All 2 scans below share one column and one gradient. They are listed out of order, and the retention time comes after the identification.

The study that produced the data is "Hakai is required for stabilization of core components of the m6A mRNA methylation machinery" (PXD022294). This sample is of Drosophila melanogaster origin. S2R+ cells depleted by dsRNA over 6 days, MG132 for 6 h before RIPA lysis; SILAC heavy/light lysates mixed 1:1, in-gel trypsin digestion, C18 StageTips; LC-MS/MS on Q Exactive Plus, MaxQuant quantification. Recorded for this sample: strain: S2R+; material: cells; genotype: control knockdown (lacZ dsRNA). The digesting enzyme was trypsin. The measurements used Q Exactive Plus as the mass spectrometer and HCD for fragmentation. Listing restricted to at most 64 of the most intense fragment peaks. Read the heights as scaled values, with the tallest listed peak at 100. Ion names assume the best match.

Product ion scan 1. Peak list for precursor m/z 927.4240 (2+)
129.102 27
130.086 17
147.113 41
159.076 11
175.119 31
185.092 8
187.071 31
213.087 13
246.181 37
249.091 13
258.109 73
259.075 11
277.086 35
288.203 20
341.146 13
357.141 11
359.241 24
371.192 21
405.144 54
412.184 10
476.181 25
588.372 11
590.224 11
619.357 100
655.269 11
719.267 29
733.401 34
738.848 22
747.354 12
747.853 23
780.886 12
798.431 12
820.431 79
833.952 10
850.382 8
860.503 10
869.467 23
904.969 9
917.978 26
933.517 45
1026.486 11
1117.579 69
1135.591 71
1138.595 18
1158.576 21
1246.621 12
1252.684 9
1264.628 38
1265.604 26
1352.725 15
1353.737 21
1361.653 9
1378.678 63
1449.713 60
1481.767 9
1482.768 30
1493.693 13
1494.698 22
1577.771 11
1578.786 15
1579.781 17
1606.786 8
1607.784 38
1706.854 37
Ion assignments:
- 175.119: y1
- 213.087: b2-64
- 249.091: a2
- 258.109: internal-EQ
- 259.075: b2-18
- 277.086: b2
- 288.203: y2
- 341.146: b3-64
- 359.241: y3
- 405.144: b3
- 412.184: b4-64
- 476.181: b4
- 590.224: b5
- 619.357: y5
- 655.269: b6-64
- 719.267: b6
- 733.401: y6
- 820.431: y7
- 933.517: y8
- 1117.579: y9-18
- 1135.591: y9
- 1246.621: y10-18
- 1264.628: y10
- 1361.653: y11-17
- 1378.678: y11
- 1449.713: y12
- 1577.771: y13
- 1578.786: y13 iso1
- 1579.781: y13 iso2
Proposed peptides:
  M(+15.99)EQANEW(+15.99)LSNPYALR, probability 90%
Eluted at 128.7 min

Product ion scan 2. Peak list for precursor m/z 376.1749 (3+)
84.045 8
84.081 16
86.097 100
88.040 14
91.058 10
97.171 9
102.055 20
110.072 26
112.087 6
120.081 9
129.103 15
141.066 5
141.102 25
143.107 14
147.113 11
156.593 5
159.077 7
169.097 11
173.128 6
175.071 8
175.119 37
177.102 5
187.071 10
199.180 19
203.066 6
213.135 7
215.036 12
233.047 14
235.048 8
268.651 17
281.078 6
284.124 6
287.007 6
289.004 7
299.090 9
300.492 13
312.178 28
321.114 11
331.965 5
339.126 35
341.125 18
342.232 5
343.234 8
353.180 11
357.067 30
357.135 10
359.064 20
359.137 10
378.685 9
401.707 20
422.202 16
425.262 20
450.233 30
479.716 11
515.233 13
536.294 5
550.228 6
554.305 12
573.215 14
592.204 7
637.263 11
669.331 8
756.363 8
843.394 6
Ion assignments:
- 84.045: Imm-E-18
- 86.097: Imm-L/I
- 88.040: Imm-D
- 102.055: Imm-E
- 110.072: Imm-H
- 112.087: Imm-R-17
- 141.102: a2
- 156.593: y2^2
- 159.077: internal-AD-28
- 169.097: b2
- 175.071: internal-SS
- 175.119: y1
- 187.071: internal-AD
- 203.066: internal-DS
- 213.135: y3^2
- 268.651: y4-18^2
- 284.124: b3
- 312.178: y2
- 378.685: y6^2
- 422.202: y7^2
- 425.262: y3
- 479.716: y8^2
- 515.233: y9^2
- 536.294: y4-18
- 554.305: y4
- 573.215: b6
- 669.331: y5
- 756.363: y6
- 843.394: y7
Proposed peptides:
  PADSSDELHR, probability 99%
Eluted at 23.4 min